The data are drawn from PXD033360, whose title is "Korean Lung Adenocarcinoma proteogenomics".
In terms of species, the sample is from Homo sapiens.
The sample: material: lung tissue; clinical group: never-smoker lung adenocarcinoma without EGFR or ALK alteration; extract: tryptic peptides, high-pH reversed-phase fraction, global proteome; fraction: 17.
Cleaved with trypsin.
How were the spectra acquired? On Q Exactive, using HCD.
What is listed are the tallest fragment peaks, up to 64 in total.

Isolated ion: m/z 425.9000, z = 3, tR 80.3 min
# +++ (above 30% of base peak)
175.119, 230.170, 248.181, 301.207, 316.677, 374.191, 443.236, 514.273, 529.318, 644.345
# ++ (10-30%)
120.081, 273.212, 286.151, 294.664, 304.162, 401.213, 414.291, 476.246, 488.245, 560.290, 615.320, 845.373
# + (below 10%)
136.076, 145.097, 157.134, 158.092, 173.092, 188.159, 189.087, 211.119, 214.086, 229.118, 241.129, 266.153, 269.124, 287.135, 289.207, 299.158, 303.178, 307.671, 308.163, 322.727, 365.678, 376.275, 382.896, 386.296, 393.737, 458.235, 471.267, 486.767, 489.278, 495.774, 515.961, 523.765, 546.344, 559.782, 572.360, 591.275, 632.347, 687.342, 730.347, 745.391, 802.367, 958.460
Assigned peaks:
y1 +R: 175.119
y2 +E: 304.162
y4(2+) +AR: 266.153
y5 +T: 632.347
y5(2+): 316.677
y6(2+) +D: 374.191
y8(2+) +LD: 488.245
b1 +(+229.16)-A: 301.207
b2 +L: 414.291
b3 +D: 529.318
b4 +D: 644.345
b5 +T: 745.391
b7(2+) +AR: 486.767
y1-17: 158.092
y2-18: 286.151
y2-17: 287.135
y3-17: 443.236
y4-17: 514.273
y5-17: 615.320
y5-18(2+): 307.671
y5-17(2+): 308.163
y6-17: 730.347
y6-17(2+): 365.678
y7-17: 845.373
y8-17: 958.460
a1: 273.212
a2: 386.296
internal-TA-28: 145.097
internal-TA: 173.092
internal-LD: 229.118
internal-TARE: 458.235
intact tag: 230.170
Putative peptide: (+229.16)-ALDDTARER - 99%
Calculated monoisotopic mass: 1274.6782 Da
Mass error: +0.0 ppm
Share of listed intensity explained: 75%
Protein: Lamin-B1 (LMNB1, P20700)
Protein positions: 92-100
Species: Homo sapiens
Observed mass: 1274.678 Da
Stretches of unproven order: A6-R7